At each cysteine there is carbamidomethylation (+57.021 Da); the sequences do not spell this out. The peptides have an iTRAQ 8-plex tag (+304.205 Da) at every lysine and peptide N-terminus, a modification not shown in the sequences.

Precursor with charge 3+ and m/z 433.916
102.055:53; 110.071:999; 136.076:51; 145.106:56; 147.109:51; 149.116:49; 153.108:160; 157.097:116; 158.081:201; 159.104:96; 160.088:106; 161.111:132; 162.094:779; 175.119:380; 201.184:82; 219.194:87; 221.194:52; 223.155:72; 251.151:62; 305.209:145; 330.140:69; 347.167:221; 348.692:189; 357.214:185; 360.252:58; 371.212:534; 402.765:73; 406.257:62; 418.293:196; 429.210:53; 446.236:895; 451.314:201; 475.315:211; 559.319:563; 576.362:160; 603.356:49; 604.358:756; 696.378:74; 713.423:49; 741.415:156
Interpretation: LGEHIVGDR - 99%
Calculated mass: 1298.7250 Da
Share of listed intensity explained: 70%
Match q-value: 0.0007
Protein match: Transmembrane 9 superfamily member (PTTT1_LOCUS23948, A0A8J9T3S3)
Taxon: Phaeodactylum tricornutum
Neutral mass: 1298.726 Da
Marked peaks: 102.055 immonium E | 110.071 immonium H | 157.097 internal VG | 175.119 y1 | 223.155 internal HI-CO | 251.151 internal HI | 305.209 intact tag | 330.140 y3-NH3 | 347.167 y3 | 348.692 y6^2+ | 371.212 b4^2+ | 418.293 b1 | 429.210 y4-NH3 | 446.236 y4 | 475.315 b2 | 559.319 y5 | 576.362 a3 | 604.358 b3 | 696.378 y6 | 713.423 a4 | 741.415 b4

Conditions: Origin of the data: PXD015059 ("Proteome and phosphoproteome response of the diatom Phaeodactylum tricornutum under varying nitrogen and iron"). Origin (species): Phaeodactylum tricornutum. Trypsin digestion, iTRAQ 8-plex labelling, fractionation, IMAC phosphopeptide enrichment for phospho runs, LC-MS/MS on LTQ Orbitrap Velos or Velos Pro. Proteins were subjected to digestion with trypsin. Instrument of acquisition: LTQ Orbitrap Velos.